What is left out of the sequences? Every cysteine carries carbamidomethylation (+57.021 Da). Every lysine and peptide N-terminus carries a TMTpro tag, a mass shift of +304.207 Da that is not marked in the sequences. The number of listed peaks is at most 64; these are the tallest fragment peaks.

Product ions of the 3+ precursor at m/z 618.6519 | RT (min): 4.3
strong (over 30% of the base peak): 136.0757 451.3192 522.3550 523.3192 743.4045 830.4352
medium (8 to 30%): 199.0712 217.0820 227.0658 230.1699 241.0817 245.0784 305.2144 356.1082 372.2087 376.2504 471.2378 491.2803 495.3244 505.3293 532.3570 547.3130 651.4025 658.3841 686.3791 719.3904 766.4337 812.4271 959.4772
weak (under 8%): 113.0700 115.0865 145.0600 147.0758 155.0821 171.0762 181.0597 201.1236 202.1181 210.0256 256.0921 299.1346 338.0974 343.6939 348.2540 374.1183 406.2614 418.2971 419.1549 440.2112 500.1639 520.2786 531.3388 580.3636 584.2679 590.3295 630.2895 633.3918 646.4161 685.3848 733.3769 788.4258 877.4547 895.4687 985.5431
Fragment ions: y1 +K 451.3192, y2 +A 522.3550, y3 +E 651.4025, y5 +ED 895.4687, b1 +A 376.2504, b2 +F 523.3192, b3 +Y 686.3791, b4 +G 743.4045, b5 +S 830.4352, b6 +E 959.4772, y2-NH3 505.3293, y3-H2O 633.3918, y5-H2O 877.4547, b5-H2O 812.4271, a1 348.2540, a2 495.3244, a3 658.3841, int GS 145.0600, int SE-H2O 199.0712, int SE 217.0820, int ED-H2O 227.0658, int ED 245.0784, int EED-H2O 356.1082, int EED 374.1183, Imm-Y 136.0757, tag ion 305.2144
Suggested sequence: AFYGSEEDEAK
Estimated confidence: very high, 99%
Next best: none found
Modified residues: only the fixed ones
Calculated mass: 1852.9340 Da
Error: -0.1 ppm
Intensity explained: 72%
Cleavages seen: 9 of 10
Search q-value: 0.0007
Source protein: AP-3 complex subunit beta-2 (AP3B2, Q13367)
Taxon: Homo sapiens
Stretches of unproven order: E7-D8

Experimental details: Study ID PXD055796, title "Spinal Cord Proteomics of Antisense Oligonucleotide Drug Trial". Derived from Homo sapiens. Experimental condition: run type: fraction series; material: spinal cord tissue; extract: high-pH reversed-phase peptide fraction; fraction: 56. enzyme=trypsin. Spectra from Orbitrap Astral, fragmentation method HCD.